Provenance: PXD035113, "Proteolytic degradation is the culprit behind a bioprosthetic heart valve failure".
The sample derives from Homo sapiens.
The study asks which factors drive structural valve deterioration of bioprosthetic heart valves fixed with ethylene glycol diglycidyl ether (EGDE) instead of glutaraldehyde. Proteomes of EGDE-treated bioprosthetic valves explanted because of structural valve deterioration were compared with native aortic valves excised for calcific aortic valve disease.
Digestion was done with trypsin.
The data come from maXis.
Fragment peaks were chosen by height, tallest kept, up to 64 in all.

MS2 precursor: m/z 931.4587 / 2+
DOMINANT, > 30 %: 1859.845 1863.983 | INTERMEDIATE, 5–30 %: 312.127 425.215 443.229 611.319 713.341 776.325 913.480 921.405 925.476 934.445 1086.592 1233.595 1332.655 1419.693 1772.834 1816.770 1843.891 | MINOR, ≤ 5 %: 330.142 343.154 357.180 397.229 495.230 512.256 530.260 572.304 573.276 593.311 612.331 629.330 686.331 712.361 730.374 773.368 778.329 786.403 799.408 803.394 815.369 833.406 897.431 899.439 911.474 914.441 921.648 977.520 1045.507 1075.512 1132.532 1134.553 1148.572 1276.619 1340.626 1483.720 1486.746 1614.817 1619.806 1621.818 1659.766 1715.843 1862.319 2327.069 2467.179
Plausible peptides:
- (+57.02)-GQSISVTSIRPC(+57.02)AAETQ [70%]
Observed mass: 1860.903 Da
Assignments:
* 776.325 = y7
* 1045.507 = y9 +IR
* 1132.532 = y10 +S
* 1233.595 = y11 +T
* 1332.655 = y12 +V
* 1419.693 = y13 +S
* 1619.806 = y15 +SI
* 330.142 = b3 +(+57.02)-GQS
* 443.229 = b4 +I
* 530.260 = b5 +S
* 629.330 = b6 +V
* 730.374 = b7 +T
* 1086.592 = b10 +SIR
* 1614.817 = b15
* 1715.843 = b16 +T
* 312.127 = b3-H2O
* 425.215 = b4-H2O
* 512.256 = b5-H2O
* 611.319 = b6-H2O
* 712.361 = b7-H2O
* 713.341 = b7-NH3
* 799.408 = b8-H2O